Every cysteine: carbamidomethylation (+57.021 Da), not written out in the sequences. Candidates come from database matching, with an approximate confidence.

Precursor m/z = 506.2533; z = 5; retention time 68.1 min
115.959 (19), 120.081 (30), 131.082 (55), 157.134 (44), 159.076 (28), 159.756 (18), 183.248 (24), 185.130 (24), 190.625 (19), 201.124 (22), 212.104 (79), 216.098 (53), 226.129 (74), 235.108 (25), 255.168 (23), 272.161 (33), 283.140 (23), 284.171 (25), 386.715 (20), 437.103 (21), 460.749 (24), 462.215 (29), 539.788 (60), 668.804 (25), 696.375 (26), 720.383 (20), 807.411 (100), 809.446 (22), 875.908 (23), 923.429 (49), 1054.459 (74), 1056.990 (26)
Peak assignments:
| m/z | ion |
|---|---|
| 284.171 | y2 |
| 720.383 | y6 |
| 807.411 | y7 |
| 460.749 | y8(2+) |
| 539.788 | y10(2+) |
| 216.098 | b2 |
| 923.429 | b9 |
| 462.215 | b9(2+) |
| 1054.459 | b10 |
| 668.804 | b13(2+) |
| 131.082 | internal SA-CO |
| 157.134 | internal AL-CO |
| 159.076 | internal SA |
| 185.130 | internal AL |
| 201.124 | internal LS |
| 212.104 | internal PN |
| 272.161 | internal ALS |
| 283.140 | internal PNA |
Ranked matches:
- TNAVAHVDDMPNALSALSDLHAHK (0.90)
Formula: C107H171N33O36S
Calculated mass: 2526.2285 Da
Bonds covered: 9 of 23
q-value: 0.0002
Protein match: Hemoglobin subunit alpha (HBA1, P69905)
Residues: 68-91
Protein's organism: Homo sapiens
Neutral mass: 2526.230 Da
Termini: one end was not made by the enzyme
Residues the ladder does not order: T1-N2, A3-D9, P11-A13, S15-A16, D19-A22, H23-K24

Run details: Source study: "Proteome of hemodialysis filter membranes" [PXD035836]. The origin of the sample is Homo sapiens. Conditions of this sample: material: hemodialysis membrane eluate; clinical group: end stage renal disease; treatment: hemodialysis; extract: chaotropic buffer elution; time: day 5; method: Orbitrap Exploris 480 with FAIMS. Proteolysis: trypsin. The data were collected using HCD fragmentation.